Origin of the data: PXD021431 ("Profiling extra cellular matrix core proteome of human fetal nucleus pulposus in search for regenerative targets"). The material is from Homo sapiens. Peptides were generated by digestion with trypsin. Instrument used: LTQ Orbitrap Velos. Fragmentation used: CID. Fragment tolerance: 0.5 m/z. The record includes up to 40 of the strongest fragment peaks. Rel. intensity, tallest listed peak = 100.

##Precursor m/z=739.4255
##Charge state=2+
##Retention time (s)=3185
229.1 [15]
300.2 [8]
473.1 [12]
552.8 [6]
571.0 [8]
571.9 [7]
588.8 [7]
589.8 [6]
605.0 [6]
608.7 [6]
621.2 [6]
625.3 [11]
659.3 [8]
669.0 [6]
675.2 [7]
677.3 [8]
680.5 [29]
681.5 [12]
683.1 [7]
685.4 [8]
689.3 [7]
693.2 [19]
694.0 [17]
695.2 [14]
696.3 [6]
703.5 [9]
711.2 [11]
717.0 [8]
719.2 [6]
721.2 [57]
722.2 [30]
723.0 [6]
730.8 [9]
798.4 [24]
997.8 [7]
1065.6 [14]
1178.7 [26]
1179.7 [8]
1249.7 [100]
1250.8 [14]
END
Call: AAPLQGM[+15.9949]LPGLLAPL (confidence 85%) or none of these (confidence 15%)
Calculated monoisotopic mass: 1476.8374 Da | Mass error: -0.7 ppm | Share of listed intensity explained: 46% | From protein: Collagen alpha-3(VI) chain (COL6A3, P12111) | Location: 610-624 | Taxon: Homo sapiens | Neutral mass: 1476.836 Da | Specificity: one end was not made by the enzyme | Residues the ladder does not order: A1-Q5, G6-M7, P9-L11, P14-L15
Peaks accounted for: 229.1 y2, 300.2 y3, 680.5 y7, 997.8 y10, 685.4 b7, 798.4 b8, 1065.6 b11, 1178.7 b12, 1249.7 b13, 681.5 y7 M+1, 1179.7 b12 M+1, 1250.8 b13 M+1